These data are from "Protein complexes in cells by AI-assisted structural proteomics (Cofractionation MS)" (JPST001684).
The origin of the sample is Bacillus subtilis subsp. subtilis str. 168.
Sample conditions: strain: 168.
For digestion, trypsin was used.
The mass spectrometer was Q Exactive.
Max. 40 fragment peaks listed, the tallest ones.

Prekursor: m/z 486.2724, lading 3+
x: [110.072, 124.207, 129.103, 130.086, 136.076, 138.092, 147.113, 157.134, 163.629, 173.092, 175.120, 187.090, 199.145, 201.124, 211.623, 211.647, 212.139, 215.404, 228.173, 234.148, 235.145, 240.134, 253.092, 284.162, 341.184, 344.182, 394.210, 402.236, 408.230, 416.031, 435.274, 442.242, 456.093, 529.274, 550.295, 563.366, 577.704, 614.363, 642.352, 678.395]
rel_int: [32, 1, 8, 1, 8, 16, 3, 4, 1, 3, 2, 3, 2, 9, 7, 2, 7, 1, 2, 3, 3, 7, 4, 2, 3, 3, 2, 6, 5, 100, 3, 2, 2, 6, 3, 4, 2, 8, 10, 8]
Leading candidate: RVGESIHDIFRK (0.99)
Modifications: none
Chemical formula: C64H105N21O18
Theoretical neutral mass: 1455.7946 Da
Cleavages seen: 6 of 11
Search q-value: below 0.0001
Protein match: Ribonuclease J1 (rnjA, Q45493)
Species: Bacillus subtilis
Precursor neutral mass: 1455.795 Da
Stretches of unproven order: R1-E4, I9-R11
Annotation:
110.07 imm(H)
642.35 b6
614.36 a6
678.40 y5
129.10 y1-18
529.27 b5
408.23 y6(2+)
563.37 y4
147.11 y1
442.24 b4
130.09 y1-17